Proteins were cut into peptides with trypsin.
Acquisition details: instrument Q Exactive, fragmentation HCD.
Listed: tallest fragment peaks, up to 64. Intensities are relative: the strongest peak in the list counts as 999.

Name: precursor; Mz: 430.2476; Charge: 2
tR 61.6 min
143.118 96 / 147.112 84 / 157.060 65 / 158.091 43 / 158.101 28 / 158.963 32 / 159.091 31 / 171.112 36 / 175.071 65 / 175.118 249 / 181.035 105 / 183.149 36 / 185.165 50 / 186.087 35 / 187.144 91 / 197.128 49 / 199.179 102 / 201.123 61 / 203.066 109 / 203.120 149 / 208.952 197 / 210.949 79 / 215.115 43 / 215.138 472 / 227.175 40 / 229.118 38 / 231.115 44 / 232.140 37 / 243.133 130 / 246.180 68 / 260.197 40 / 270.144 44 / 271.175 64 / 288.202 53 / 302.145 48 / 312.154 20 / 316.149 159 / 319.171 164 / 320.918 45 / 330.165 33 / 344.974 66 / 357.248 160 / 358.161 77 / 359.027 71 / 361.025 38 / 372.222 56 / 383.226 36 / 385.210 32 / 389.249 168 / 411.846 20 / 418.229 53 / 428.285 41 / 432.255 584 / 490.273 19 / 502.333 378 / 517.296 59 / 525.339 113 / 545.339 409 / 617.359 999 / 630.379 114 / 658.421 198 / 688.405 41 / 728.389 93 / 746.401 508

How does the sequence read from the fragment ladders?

Given a precursor m/z of 430.2476 and a charge of 2+, the neutral mass equals 858.481 Da.

Reading from the C-terminal end, the y series starts at water plus a proton (19.018):
y1 175.118: +156.100 = R
y2 288.202: +113.084 = L/I
y3 389.249: +101.047 = T
y4 502.333: +113.084 = L/I
y5 617.359: +115.026 = D
y6 746.401: +129.042 = E
From the last y ion to the intact peptide (MH+): 113.09 = L/I

b ladder from the N-terminus, baseline proton = 1.007:
b2 243.133: +242.126 = a mass that would fit E + L/I, or K + N
b3 358.161: +115.028 = D

Peptide match LEDLTLR; calc. mass 858.481 Da. Note that the steps do not separate L from I.

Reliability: high
Interpreted peaks: 158.091 (y1-NH3); 175.118 (y1); 201.123 (internal DL-CO); 215.138 (a2); 229.118 (internal DL); 243.133 (b2); 271.175 (y2-NH3); 288.202 (y2); 330.165 (a3); 358.161 (b3); 372.222 (y3-NH3); 389.249 (y3); 502.333 (y4); 617.359 (y5); 728.389 (y6-H2O); 746.401 (y6)